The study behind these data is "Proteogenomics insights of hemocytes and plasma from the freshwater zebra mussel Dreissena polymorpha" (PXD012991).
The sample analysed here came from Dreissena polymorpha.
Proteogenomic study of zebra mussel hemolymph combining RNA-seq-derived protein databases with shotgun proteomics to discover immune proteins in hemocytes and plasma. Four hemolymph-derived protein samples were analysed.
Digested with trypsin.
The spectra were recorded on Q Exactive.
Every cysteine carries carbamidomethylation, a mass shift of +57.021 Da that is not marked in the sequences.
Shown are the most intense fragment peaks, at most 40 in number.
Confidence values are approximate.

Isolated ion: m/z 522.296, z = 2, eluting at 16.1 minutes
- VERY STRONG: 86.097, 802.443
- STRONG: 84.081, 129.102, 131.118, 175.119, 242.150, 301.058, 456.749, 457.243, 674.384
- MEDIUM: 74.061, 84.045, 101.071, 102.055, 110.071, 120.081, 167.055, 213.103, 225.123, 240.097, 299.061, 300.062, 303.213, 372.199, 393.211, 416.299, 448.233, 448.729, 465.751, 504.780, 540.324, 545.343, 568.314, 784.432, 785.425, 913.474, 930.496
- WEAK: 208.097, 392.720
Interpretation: IQQEELKR (prob. 99%)
Formula: C44H78N14O15 | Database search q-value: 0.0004 | Protein's organism: Dreissena polymorpha | Measured neutral mass: 1042.577 Da | Stretches of unproven order: none
Fragment assignments:
84.045  Imm-E-H2O
84.081  Imm-K-NH3
86.097  Imm-L/I
101.071  Imm-Q
102.055  Imm-E
175.119  y1
225.123  b2-NH3
242.150  b2
303.213  y2
392.720  y6-H2O++
393.211  y6-NH3++
416.299  y3
456.749  y7-H2O++
457.243  y7-NH3++
465.751  y7++
545.343  y4
674.384  y5
784.432  y6-H2O
785.425  y6-NH3
802.443  y6
913.474  y7-NH3
930.496  y7